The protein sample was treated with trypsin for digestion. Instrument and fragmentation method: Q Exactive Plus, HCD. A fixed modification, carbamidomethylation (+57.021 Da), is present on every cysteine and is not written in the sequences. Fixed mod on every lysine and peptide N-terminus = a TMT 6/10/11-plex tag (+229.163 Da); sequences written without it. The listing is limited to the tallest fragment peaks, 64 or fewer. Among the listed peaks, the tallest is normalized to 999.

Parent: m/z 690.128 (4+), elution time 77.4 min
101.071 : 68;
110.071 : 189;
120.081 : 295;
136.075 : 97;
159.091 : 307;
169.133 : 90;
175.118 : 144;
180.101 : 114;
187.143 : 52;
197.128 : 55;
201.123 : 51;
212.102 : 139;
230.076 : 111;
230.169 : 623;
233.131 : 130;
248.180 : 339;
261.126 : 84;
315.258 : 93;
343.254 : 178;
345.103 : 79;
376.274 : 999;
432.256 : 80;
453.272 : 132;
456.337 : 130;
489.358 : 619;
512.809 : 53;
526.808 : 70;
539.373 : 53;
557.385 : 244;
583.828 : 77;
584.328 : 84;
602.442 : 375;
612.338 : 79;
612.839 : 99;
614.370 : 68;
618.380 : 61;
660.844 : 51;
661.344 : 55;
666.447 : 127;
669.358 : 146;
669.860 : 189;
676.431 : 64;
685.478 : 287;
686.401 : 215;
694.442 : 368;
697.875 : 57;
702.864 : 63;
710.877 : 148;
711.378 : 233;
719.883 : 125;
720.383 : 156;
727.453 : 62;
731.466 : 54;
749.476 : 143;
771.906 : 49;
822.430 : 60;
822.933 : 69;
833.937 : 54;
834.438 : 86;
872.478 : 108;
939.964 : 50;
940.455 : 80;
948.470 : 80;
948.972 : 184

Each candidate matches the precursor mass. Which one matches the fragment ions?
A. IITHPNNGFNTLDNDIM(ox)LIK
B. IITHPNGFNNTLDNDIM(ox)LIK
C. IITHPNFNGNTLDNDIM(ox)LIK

C = IITHPNFNGNTLDNDIM(ox)LIK.

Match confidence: confident
Marked peaks: 376.274 y1, 230.169 tag ion, 489.358 y2, 602.442 y3, 694.442 b4, 120.081 immonium F, 685.478 y4-64, 557.385 b3, 711.378 b11-18^2+ iso1, 110.071 immonium H, 669.860 b10^2+ iso1, 343.254 b1, 720.383 b11^2+ iso1, 710.877 b11-18^2+, 669.358 b10^2+, 749.476 y4, 212.102 int(PN), 453.272 b6^2+, 456.337 b2, 233.131 int(IM(ox)-28), 666.447 a4, 719.883 b11^2+, 230.076 int(DN), 612.839 b9^2+ iso1, 315.258 a1, 834.438 b13^2+ iso1, 261.126 int(IM(ox)), 584.328 b8^2+ iso1, 948.470 b15^2+, 345.103 int(DND), 612.338 b9^2+, 583.828 b8^2+, 526.808 b7^2+, 676.431 b4-18, 661.344 b10-17^2+ iso1, 833.937 b13^2+, 731.466 y4-18, 539.373 b3-18, 660.844 b10-17^2+, 939.964 b15-17^2+